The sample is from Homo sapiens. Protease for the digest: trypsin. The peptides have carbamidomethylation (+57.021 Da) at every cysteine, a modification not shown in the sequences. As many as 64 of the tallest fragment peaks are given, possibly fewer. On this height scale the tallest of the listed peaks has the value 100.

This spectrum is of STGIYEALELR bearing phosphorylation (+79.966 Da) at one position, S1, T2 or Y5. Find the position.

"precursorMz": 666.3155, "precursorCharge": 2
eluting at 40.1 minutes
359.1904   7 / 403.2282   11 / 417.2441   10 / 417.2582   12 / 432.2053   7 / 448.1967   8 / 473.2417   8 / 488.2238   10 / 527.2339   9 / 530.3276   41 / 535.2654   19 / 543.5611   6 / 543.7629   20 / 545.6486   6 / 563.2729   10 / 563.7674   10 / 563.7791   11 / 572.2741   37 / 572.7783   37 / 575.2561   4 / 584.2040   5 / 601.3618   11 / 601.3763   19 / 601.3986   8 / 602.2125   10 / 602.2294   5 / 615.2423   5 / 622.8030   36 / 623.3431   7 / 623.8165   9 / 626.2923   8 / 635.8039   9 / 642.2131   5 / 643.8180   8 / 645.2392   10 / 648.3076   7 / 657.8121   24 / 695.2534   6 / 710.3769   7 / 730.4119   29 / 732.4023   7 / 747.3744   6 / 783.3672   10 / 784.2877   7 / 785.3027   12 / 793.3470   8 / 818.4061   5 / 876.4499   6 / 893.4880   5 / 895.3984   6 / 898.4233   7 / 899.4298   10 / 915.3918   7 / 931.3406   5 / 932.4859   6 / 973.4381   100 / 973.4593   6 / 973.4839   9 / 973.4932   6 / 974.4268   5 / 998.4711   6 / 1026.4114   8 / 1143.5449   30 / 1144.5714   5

The assignment to Y5 agrees with y9(2+) at 572.2741, y7 at 973.4381 and y9 at 1143.5449, while the assignment to T2 does not. With the modification on Y5 there is a fit to y9(2+) at 572.2741, y10(2+) at 622.8030 and y7 at 973.4381; with it on S1 there is not. STGIY[Phospho]EALELR, with Y5 as the site.

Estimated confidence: 99%
Annotation:
417.24  y3
530.33  y4
601.36  y5
730.41  y6
973.44  y7
543.76  y8(2+)
1143.54  y9
572.27  y9(2+)
622.80  y10(2+)
359.19  b4
602.23  b5
915.39  b8
563.27  y9-18(2+)
563.77  y9-17(2+)
584.20  b5-18
784.29  b7-18
1026.41  b9-18
657.81  parent-17(2+)
563.78  y9-18(2+) iso1
572.78  y9(2+) iso1